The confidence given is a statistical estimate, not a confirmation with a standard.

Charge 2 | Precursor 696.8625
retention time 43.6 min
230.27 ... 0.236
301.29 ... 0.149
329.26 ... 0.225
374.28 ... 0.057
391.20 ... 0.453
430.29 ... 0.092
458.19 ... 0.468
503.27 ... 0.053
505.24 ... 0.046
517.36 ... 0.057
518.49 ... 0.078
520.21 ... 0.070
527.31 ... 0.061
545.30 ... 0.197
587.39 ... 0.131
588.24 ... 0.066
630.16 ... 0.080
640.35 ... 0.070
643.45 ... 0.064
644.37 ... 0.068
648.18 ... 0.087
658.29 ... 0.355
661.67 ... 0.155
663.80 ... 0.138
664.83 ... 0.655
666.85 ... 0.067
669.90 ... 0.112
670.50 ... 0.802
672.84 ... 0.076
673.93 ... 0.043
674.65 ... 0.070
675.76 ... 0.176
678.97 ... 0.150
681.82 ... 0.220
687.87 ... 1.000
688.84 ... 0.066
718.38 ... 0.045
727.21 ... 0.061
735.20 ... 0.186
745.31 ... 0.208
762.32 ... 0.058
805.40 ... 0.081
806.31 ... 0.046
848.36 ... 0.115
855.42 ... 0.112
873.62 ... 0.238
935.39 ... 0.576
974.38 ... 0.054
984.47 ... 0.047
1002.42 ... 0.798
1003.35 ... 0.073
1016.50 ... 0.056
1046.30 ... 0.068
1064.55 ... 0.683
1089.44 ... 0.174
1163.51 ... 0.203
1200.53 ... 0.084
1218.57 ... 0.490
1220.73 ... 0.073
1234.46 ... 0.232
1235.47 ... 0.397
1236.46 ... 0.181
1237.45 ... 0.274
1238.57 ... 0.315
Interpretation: [TMT6plex]-VESLSQESER - confident
Explained intensity: 56%
Backbone bonds with an ion: 9 of 9
Protein's organism: Mus musculus
Measured neutral mass: 1391.710 Da
Order not shown by the fragments: none
Interpreted peaks: 301.29 (a1+); 329.26 (b1+); 391.20 (y3+); 430.29 (a2+); 458.19 (b2+); 503.27 (y4-NH3+); 517.36 (a3+); 520.21 (y4+); 527.31 (b3-H2O+); 545.30 (b3+); 640.35 (b4-H2O+); 648.18 (y5+); 658.29 (b4+); 687.87 (prec-H2O++); 718.38 (y6-NH3+); 735.20 (y6+); 745.31 (b5+); 848.36 (y7+); 855.42 (b6-H2O+); 873.62 (b6+); 935.39 (y8+); 984.47 (b7-H2O+); 1002.42 (b7+); 1003.35 (b7+ iso1); 1046.30 (y9-H2O+); 1064.55 (y9+); 1089.44 (b8+); 1200.53 (b9-H2O+); 1218.57 (b9+)

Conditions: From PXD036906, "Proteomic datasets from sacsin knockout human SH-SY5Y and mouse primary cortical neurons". organism=Mus musculus. Protein cleavage by trypsin. Fragmentation used: CID. Fragment masses are of low resolution, good to about 0.5 m/z.